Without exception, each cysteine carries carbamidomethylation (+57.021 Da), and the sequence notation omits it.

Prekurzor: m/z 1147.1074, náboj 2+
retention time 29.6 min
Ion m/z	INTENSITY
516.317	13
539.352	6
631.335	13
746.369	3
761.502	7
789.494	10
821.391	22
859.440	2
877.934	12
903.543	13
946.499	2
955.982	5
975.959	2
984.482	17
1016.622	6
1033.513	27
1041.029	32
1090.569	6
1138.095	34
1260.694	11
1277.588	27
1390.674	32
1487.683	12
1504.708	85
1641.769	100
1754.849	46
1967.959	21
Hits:
  LVIGGVLHNIEDSSIDDEIVR (prob. 99%)
Modifications: none | Mass error: +1.8 ppm | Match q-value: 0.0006 | Stretches of unproven order: G5-V6, E11-D12, E18-R21
Annotation: 516.317 -> y4, 539.352 -> b6, 631.335 -> y5, 746.369 -> y6, 761.502 -> a8, 789.494 -> b8, 821.391 -> y14^2, 859.440 -> y7, 877.934 -> y15^2, 903.543 -> b9, 946.499 -> y8, 955.982 -> y17^2, 975.959 -> y18-17^2, 984.482 -> y18^2, 1016.622 -> b10, 1033.513 -> y9, 1041.029 -> y19^2, 1090.569 -> y20^2, 1138.095 -> precursor-18^2, 1260.694 -> b12, 1277.588 -> y11, 1390.674 -> y12, 1487.683 -> y13-17, 1504.708 -> y13, 1641.769 -> y14, 1754.849 -> y15, 1967.959 -> y18

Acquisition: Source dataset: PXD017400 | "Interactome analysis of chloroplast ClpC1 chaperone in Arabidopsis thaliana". The sample analysed here came from Arabidopsis thaliana. Experimental condition: material: rosette leaf, StrepTactin affinity eluate. The protease used was trypsin. Acquisition was done on Q Exactive.